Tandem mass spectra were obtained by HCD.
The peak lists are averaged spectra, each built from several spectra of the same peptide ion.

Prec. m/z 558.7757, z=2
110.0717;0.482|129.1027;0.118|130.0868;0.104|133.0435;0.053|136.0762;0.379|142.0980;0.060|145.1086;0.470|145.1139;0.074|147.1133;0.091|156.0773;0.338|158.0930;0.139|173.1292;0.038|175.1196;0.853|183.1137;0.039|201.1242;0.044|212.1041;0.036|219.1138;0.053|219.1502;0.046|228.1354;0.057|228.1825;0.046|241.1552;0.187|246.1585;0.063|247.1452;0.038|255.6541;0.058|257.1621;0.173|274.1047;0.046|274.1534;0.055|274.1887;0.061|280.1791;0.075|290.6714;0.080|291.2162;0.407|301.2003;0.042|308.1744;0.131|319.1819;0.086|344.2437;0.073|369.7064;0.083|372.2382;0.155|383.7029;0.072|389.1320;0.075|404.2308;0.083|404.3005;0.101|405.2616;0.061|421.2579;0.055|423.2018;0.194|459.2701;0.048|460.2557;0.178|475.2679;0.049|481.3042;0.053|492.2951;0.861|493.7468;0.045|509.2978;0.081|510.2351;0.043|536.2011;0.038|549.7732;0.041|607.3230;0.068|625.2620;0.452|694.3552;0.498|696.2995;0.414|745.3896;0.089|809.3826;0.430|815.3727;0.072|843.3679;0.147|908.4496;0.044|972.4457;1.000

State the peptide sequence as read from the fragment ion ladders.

Neutral precursor mass: 1115.537 Da, from m/z 558.7757 at charge 2+.

y series (read from the C-terminus; start 19.018, water plus a proton):
y1 175.1196: +156.1018 = R
y2 274.1887: +99.0691 = V
y3 421.2579: +147.0692 = F
y4 492.2951: +71.0372 = A
y5 607.3230: +115.0279 = D
y6 694.3552: +87.0322 = S
y7 809.3826: +115.0274 = D
MH+ exceeds the last y ion by 307.16, corresponding to Y with the terminal +144.10

Starting from a proton (1.007), the b series reads from the N-terminus:
b1 308.1744: +307.1671 = Y with the terminal +144.10
b2 423.2018: +115.0274 = D
b3 510.2351: +87.0333 = S
b4 625.2620: +115.0269 = D
b5 696.2995: +71.0375 = A
b6 843.3679: +147.0684 = F
Between the last b ion and the whole peptide (MH+ - H2O): 255.17 = a gap (could be R + V, in either order)

The matching peptide is [+144.1021]-YDSDAFVR; 1115.537 Da is its calculated mass.

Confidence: 0.99
Matched peaks: y1 (175.12), y2 (274.19), y3 (421.26), y4 (492.30), y5 (607.32), y6 (694.36), y7 (809.38), b1 (308.17), b2 (423.20), b3 (510.24), b4 (625.26), b5 (696.30), b6 (843.37), y1-NH3 (158.09), y2-NH3 (257.16), y3-NH3 (404.23), y4-NH3 (475.27), a1 (280.18), a6 (815.37), parent-H2O 2+ (549.77), int AF (219.11), int FV-CO (219.15), int FV (247.15), int SDA (274.10), int DSDA (389.13), Imm-Y (136.08), tag ion (145.11)